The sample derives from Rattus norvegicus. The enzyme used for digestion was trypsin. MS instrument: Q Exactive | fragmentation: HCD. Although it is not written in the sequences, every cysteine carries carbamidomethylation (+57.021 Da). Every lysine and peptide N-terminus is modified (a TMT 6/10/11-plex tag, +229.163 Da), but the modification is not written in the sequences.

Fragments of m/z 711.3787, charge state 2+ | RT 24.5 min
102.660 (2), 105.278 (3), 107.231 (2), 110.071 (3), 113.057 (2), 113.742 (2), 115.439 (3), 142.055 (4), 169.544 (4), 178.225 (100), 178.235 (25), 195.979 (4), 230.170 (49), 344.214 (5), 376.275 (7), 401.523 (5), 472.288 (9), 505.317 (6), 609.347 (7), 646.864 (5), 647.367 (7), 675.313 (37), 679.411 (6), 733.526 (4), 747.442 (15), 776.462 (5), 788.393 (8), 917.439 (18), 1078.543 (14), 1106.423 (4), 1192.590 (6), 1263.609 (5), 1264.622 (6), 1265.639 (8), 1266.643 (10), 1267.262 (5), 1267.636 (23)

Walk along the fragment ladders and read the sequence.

Neutral mass 1420.743 Da (precursor m/z 711.3787, 2+).

y ladder, starting at 19.018 for water plus a proton, read from the C-terminus:
y1 376.275: +357.257 = K(+229.16)
y2 505.317: +129.042 = E
y4 747.442: +242.125 = maybe E + L/I; order not shown
y ion 1078.543: +331.101 = an unread stretch
Step from the final y ion to the whole peptide (MH+): 343.21 = N with the terminal +229.16

b ions: N-terminus first, starting mass one proton (1.007):
b1 344.214: +343.207 = N with the terminal +229.16
b ion 675.313: +331.099 = an unread stretch
b ion 788.393: +113.080 = L/I
b ion 917.439: +129.046 = E
Difference between MH+ less water and the last b ion: 486.30 = maybe E + K(+229.16); order not shown

Putting the steps together: N[331.099 Da]LEEK. This is not a full sequence. Any L could be I.

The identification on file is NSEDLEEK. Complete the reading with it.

331.099: SED, 331.102 by calculation
The whole peptide comes to 1420.745 Da, against 1420.743 measured.

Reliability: 0.99
Peak annotations: 230.17 -> intact tag | 675.31 -> b4 | 917.44 -> b6 | 747.44 -> y4 | 1078.54 -> y7 | 788.39 -> b5 | 376.28 -> y1 | 505.32 -> y2 | 344.21 -> b1